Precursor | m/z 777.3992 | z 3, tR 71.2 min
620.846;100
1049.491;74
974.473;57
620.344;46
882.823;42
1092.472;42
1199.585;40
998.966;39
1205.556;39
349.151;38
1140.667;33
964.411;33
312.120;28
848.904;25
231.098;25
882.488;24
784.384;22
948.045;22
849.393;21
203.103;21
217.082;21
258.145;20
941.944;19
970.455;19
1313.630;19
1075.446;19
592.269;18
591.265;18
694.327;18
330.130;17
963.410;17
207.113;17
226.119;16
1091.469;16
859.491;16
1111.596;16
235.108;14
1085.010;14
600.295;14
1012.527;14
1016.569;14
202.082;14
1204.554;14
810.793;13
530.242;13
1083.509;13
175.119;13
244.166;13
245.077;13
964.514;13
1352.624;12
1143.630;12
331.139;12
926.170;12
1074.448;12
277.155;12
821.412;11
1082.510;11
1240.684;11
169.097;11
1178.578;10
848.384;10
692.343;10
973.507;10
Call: TEAGVSIFLVNPQPSNGHFSTK
P(correct): 0.60
Neutral mass: 2329.176 Da
Matched peaks: 203.103 -> a2, 231.098 -> b2, 600.295 -> y11^2+, 974.473 -> y9, 1199.585 -> y11, 1313.630 -> y12
Probable second peptide in the scan: NSFLQDAWGEEEK (2+, m/z 776.85): 202.082 -> b2, 349.151 -> b3, 591.265 -> y5, 848.384 -> y7, 963.410 -> y8, 1091.469 -> y9, 1204.554 -> y10

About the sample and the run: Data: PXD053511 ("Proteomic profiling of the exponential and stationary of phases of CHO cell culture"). The sample under study is from Cricetulus griseus. The sample: strain: CHO-K1GS (non-antibody producing); material: cell pellet; medium: CD FortiCHO with 4 mM L-glutamine; treatment: cycloheximide before harvest; dose: 100 µg/ml for 5 min; time: 96 h (exponential phase). The digest was prepared with trypsin. Setup: Orbitrap Eclipse, HCD.